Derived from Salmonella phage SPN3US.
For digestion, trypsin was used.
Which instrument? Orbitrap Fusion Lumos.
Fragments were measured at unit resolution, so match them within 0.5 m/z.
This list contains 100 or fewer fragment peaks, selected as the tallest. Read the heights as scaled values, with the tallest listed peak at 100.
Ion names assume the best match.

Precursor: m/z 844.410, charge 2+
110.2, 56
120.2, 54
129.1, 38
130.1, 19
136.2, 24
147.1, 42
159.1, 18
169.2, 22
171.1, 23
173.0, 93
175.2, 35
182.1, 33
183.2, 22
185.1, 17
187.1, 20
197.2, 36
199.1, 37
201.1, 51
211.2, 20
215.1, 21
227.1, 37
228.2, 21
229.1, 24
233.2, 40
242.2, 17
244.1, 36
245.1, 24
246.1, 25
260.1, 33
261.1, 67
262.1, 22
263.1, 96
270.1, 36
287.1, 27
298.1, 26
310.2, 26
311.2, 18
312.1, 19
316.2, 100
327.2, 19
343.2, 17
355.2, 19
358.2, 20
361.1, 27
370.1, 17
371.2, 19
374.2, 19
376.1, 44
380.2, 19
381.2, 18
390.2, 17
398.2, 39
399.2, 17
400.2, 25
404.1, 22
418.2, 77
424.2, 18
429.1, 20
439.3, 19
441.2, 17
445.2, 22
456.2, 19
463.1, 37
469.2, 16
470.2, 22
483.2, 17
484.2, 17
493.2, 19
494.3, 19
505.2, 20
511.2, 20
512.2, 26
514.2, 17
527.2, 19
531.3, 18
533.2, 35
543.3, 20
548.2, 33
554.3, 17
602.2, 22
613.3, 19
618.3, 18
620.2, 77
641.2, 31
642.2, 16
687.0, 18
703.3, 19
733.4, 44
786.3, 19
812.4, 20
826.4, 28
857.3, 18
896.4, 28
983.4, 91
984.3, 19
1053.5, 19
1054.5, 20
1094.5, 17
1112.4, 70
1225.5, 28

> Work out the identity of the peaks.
{"316.2": "b(3)", "173.0": "a(2)", "983.4": "y(9)", "620.2": "y(6)", "418.2": "y(4)", "1112.4": "y(10)", "201.1": "b(2)", "733.4": "y(7)", "147.1": "y(1)", "129.1": "y(1)-H2O", "463.1": "b(4)", "533.2": "y(5)", "260.1": "y(2)", "1225.5": "y(11)", "896.4": "y(8)", "361.1": "y(3)", "298.1": "b(3)-H2O", "400.2": "y(4)-H2O", "136.2": "imm Y", "445.2": "b(4)-H2O", "613.3": "y(11) 2+", "984.3": "y(9) isotope", "687.0": "y(12) 2+", "1094.5": "y(10)-H2O", "343.2": "y(3)-H2O"}

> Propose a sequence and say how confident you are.
SLDM(+15.99)LESYLSDGTLK - very high

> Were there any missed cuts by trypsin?
None were missed.

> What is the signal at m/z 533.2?
Identity of m/z 533.2: y(5) - the last 5 residues (DGTLK), charge 1+.

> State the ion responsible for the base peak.
Ion b(3) is the peak at m/z 316.2: the first 3 residues (SLD), charge 1+.

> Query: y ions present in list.
y1, y2, y3, y4, y5, y6, y7, y8, y9, y10, y11 and y12.